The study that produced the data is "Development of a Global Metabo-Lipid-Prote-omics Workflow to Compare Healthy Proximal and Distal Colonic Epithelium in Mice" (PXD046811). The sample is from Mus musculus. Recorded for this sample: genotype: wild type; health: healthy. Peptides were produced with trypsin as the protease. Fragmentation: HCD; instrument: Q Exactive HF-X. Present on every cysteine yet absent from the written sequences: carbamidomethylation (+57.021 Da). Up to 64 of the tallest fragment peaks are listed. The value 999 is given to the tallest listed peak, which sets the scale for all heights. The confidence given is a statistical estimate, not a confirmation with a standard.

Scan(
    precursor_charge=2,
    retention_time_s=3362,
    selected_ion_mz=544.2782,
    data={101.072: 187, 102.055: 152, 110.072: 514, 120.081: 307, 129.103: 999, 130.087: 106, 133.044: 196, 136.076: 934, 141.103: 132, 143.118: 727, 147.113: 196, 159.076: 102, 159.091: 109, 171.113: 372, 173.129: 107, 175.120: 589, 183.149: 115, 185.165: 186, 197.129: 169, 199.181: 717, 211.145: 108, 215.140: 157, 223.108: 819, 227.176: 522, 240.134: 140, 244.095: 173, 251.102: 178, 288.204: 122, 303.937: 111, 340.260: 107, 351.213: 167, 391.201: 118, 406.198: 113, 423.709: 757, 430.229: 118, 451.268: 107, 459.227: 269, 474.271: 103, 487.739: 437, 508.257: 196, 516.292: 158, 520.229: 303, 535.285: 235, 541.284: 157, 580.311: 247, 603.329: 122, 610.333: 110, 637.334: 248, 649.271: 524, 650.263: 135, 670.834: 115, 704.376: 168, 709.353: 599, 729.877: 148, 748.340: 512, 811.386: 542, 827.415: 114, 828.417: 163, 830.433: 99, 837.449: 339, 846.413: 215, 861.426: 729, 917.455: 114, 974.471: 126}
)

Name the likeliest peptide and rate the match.
LGAHEEYIR (99%)

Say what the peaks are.
immonium Y 136.076, y6++ 423.709, a2 143.118, y5 709.353, y1 175.120, immonium H 110.072, y8++ 487.739, b2 171.113, y7++ 459.227, y4 580.311, y6 846.413, b5 508.257, immonium E 102.055, y8 974.471, y2 288.204, y7 917.455, int. EYI 406.198, y3 451.268